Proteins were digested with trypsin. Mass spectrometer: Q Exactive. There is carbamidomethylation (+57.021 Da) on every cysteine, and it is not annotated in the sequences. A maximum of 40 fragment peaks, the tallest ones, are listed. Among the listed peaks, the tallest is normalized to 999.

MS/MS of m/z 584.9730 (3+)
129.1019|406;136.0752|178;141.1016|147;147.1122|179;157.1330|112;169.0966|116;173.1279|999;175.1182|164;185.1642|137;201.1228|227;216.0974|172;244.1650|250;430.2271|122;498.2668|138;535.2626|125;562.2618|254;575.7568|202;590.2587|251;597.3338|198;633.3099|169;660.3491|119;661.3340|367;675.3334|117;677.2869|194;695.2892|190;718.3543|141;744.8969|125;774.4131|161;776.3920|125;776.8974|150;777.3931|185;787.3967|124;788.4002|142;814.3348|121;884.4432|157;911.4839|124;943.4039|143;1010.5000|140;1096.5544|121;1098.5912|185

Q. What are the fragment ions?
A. 147.1122 (y1); 244.1650 (y2); 562.2618 (y5); 661.3340 (y6); 774.4131 (y7); 911.4839 (y8); 1096.5544 (y10); 776.8974 (y14++); 201.1228 (b2); 129.1019 (y1-H2O); 498.2668 (y5-CH4SO); 597.3338 (y6-CH4SO); 744.8969 (y14-CH4SO++); 173.1279 (a2); 777.3931 (y14++ isotope)

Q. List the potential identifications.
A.
* SLSQQLGQHIVGM[+15.9949]NPK (confidence 0.99)